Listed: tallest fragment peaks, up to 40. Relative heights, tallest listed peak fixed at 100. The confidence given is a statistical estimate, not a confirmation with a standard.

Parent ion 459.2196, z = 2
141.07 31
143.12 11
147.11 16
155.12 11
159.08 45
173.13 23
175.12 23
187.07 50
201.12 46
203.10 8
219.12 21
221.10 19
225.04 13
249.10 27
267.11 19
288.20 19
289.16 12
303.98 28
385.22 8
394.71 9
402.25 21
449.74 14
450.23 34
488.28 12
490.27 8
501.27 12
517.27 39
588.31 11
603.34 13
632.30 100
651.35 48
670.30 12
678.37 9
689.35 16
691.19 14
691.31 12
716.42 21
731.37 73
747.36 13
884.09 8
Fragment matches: 159.08 a2, 175.12 y1, 187.07 b2, 289.16 y2, 385.22 y3-NH3, 402.25 y3, 517.27 y4, 632.30 y5, 731.37 y6
Top hit: GEVDDLNR - confident, 99%
Modifications: none | Theoretical neutral mass: 916.4250 Da | Cleavages seen: 6 of 7 | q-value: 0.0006 | Protein: Nidogen-2 (NID2, A7E306) | Protein's organism: Bos taurus

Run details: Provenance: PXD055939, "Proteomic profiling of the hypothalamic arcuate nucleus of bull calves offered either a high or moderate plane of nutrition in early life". Sample organism: Bos taurus. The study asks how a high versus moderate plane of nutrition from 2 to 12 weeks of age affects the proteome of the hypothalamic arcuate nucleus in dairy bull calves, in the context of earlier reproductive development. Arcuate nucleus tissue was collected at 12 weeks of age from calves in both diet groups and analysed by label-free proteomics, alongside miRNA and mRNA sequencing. For digestion, trypsin was used. Mass spectrometer: Q Exactive HF. Fragmentation method: HCD.